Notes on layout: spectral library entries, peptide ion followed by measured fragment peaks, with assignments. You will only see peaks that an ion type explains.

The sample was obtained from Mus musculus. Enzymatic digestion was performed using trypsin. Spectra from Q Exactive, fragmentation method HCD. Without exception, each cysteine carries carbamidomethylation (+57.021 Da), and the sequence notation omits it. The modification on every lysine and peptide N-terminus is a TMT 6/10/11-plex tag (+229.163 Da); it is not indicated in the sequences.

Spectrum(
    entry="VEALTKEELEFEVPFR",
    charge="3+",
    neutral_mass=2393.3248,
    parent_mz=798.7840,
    masses=[102.056, 112.088, 120.081, 158.093, 175.119, 217.134, 230.171, 243.135, 245.129, 301.244, 305.161, 329.239, 402.214, 419.241, 430.286, 458.282, 518.310, 529.319, 550.859, 615.378, 642.403, 679.902, 736.443, 794.422, 800.965, 874.504, 875.000, 923.467, 939.020, 939.522, 1033.554, 1036.552, 1165.582],
    heights=[52, 59, 208, 69, 367, 108, 1000, 38, 76, 146, 63, 175, 146, 143, 51, 206, 312, 144, 52, 62, 93, 147, 80, 91, 167, 57, 100, 46, 137, 184, 44, 41, 43],
    assignment=["Imm-E", "Imm-R-NH3", "Imm-F", "y1-NH3", "y1", "int PF-CO", "whole tag", "int EL", "int PF", "a1", "y2-NH3", "b1", "y3-NH3", "y3", "a2", "b2", "y4", "b3", "b6(2+)", "b7(2+)", "b4", "b8(2+)", "b9(2+)", "y6", "b10(2+)", "b11(2+)", "b11(2+) 13C", "y7", "b12(2+)", "b12(2+) 13C", "y15(2+)", "y8", "y9"]
)
Conf.: 0.99